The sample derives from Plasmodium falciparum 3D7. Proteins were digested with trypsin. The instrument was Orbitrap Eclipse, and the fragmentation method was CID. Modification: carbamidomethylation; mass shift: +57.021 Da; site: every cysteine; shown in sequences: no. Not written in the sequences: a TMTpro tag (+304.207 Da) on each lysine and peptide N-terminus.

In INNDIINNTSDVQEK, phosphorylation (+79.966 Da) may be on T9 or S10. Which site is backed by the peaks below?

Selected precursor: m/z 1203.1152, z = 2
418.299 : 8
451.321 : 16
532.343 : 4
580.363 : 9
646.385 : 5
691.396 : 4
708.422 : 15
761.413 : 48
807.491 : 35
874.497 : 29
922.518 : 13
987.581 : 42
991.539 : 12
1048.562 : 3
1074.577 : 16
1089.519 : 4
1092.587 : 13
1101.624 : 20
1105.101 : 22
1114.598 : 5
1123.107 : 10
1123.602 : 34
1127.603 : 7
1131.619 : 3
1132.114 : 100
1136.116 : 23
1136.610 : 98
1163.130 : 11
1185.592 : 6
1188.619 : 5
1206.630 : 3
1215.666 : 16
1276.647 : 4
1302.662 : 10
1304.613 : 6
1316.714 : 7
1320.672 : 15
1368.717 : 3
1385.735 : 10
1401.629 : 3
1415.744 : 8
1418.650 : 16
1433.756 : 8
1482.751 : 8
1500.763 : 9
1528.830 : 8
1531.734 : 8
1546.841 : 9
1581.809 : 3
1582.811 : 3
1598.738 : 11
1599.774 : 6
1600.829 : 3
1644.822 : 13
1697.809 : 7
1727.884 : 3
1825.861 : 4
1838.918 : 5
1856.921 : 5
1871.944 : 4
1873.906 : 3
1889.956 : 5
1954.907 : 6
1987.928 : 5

The modification is placed on S10, which gives INNDIINNTS[+79.9663]DVQEK. ion(s): y6 at 1089.519 and b9 at 1316.714 | fits: S10 | does not fit: T9.

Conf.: almost certain
Fragment ions:
* 451.321 = y1
* 580.363 = y2
* 708.422 = y3
* 807.491 = y4
* 922.518 = y5
* 1089.519 = y6
* 1304.613 = y8
* 1418.650 = y9
* 1531.734 = y10
* 1644.822 = y11
* 1987.928 = y14
* 418.299 = b1
* 532.343 = b2
* 646.385 = b3
* 761.413 = b4
* 874.497 = b5
* 987.581 = b6
* 1101.624 = b7
* 1215.666 = b8
* 1316.714 = b9
* 1598.738 = b11
* 1697.809 = b12
* 1825.861 = b13
* 1954.907 = b14
* 691.396 = y3-NH3
* 991.539 = y6-H3PO4
* 1092.587 = y7-H3PO4
* 1206.630 = y8-H3PO4
* 1320.672 = y9-H3PO4
* 1401.629 = y9-NH3
* 1433.756 = y10-H3PO4
* 1546.841 = y11-H3PO4
* 1889.956 = y14-H3PO4
* 1385.735 = b10-H3PO4
* 1500.763 = b11-H3PO4
* 1727.884 = b13-H3PO4
* 1856.921 = b14-H3PO4